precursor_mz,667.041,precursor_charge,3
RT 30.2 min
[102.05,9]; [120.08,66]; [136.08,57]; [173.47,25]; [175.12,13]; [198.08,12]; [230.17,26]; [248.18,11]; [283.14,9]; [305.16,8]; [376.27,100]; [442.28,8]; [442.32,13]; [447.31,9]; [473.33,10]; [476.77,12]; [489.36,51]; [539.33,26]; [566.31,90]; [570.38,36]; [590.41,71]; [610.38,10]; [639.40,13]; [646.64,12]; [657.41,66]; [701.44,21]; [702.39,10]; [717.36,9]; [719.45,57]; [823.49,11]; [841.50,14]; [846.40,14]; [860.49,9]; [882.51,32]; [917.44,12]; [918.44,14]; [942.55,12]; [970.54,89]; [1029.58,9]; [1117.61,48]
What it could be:
#1 [TMT6plex]-VLQSPSEFYETLK[TMT6plex] (confidence 99%)
Monoisotopic mass: 1998.1079 Da
Bond coverage: 10 of 12
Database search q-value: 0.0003
Source protein: CDP-diacylglycerol--glycerol-3-phosphate 3-phosphatidyltransferase (CTHT_0027700, G0S776)
Organism: Chaetomium thermophilum
What each peak is: 102.05 E immonium, 120.08 F immonium, 136.08 Y immonium, 230.17 whole tag, 376.27 y1, 442.32 b2, 489.36 y2, 570.38 b3, 590.41 y3, 639.40 b4-H2O, 657.41 b4, 701.44 y4-H2O, 719.45 y4, 823.49 b6-H2O, 841.50 b6, 882.51 y5, 942.55 a7, 970.54 b7, 1029.58 y6, 1117.61 b8

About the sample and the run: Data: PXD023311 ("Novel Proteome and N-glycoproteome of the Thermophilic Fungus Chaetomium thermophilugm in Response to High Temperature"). Species: Thermochaetoides thermophila. Recorded for this sample: strain: CGMCC 3.17990; material: mycelium; medium: CCM medium; time: 3 days growth; temperature: 30, 50 and 55 °C mixed in one TMT set; fraction: 7. Digestion protease: trypsin. Acquisition: HCD on Q Exactive Plus.